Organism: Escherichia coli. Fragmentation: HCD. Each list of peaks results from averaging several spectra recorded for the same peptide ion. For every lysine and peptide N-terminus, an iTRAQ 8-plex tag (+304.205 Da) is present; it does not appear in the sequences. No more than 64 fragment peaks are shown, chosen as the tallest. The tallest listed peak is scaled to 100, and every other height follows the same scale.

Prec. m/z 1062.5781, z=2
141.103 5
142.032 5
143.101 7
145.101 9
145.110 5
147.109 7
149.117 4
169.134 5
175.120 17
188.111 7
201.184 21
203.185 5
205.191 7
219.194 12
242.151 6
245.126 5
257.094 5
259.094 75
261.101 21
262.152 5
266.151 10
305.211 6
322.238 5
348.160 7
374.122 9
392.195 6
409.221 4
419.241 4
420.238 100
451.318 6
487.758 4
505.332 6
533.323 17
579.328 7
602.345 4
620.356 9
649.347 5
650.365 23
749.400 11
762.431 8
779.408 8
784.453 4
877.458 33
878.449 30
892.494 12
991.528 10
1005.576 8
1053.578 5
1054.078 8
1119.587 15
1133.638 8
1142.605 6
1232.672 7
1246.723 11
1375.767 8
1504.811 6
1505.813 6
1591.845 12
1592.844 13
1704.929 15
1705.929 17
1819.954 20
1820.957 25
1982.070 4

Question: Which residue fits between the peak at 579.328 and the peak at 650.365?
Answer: The match is alanine (A): gap 71.037, residue mass 71.037.

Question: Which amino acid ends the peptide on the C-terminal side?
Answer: It is arginine (R).

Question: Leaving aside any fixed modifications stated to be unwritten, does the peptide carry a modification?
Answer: The answer is no.

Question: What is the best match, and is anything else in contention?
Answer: {"DLSEELQILEAGLFSR": "almost certain, 99%"}

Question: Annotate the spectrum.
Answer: 175.120 y1, 242.151 int. LQ, 245.126 y2-NH3, 259.094 int. EE, 262.152 y2, 305.211 whole tag, 392.195 y3-NH3, 409.221 y3, 420.238 b1, 505.332 a2, 533.323 b2, 579.328 y5, 602.345 b3-H2O, 620.356 b3, 650.365 y6, 749.400 b4, 779.408 y7, 878.449 b5, 892.494 y8, 991.528 b6, 1005.576 y9, 1053.578 precursor-H2O++, 1054.078 precursor-NH3++, 1119.587 b7, 1133.638 y10, 1232.672 b8, 1246.723 y11, 1375.767 y12, 1504.811 y13, 1505.813 y13 M+1, 1591.845 y14, 1592.844 y14 M+1, 1704.929 y15, 1705.929 y15 M+1

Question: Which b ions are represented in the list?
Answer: b1, b2, b3, b4, b5, b6, b7 and b8.

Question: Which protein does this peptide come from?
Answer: DNA-directed RNA polymerase subunit beta (rpoB, P0A8V2), residues 959 to 974.